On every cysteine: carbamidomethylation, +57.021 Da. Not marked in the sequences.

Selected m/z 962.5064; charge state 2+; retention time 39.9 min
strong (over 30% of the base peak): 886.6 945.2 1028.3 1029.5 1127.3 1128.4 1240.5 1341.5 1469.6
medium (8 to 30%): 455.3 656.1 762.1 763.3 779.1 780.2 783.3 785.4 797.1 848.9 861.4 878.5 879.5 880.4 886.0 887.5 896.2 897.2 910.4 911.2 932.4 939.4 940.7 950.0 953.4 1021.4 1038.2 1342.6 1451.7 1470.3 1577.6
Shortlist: {"NLNIQTIVAATES[Formyl]GHTAR": "65%", "NLNIQTIVAATESGHT[Formyl]AR": "20%"}
Protein: Pyruvate kinase (C8U37_10753, A0A2T5ILI6)
Location: 369-386
Species: Trichococcus patagoniensis
Measured neutral mass: 1922.998 Da
What each peak is for the leading candidate: 656.1 = y6, 785.4 = y7, 1028.3 = y10, 1127.3 = y11, 1240.5 = y12, 1341.5 = y13, 1469.6 = y14, 848.9 = y16^2, 455.3 = b4, 1577.6 = b15, 1451.7 = y14-H2O, 780.2 = b7-NH3, 1021.4 = b10-NH3, 953.4 = precursor-H2O^2, 1029.5 = y10 iso1, 1128.4 = y11 iso1, 1342.6 = y13 iso1

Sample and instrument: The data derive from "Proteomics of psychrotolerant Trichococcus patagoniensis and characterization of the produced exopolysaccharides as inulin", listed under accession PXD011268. Source species: Trichococcus patagoniensis. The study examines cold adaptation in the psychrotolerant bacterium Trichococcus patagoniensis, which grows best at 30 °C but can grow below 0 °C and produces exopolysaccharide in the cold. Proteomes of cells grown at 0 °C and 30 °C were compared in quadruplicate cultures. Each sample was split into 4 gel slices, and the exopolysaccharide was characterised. Sample conditions: strain: DSM 18806T; material: cells; treatment: growth at 30 °C; extract: French press lysate, in-gel tryptic digest; fraction: gel slice a. The proteins were cleaved with trypsin. The peptide ions were fragmented by CID; the mass spectrometer was LTQ Orbitrap. Fragment m/z values are accurate only to about 0.5.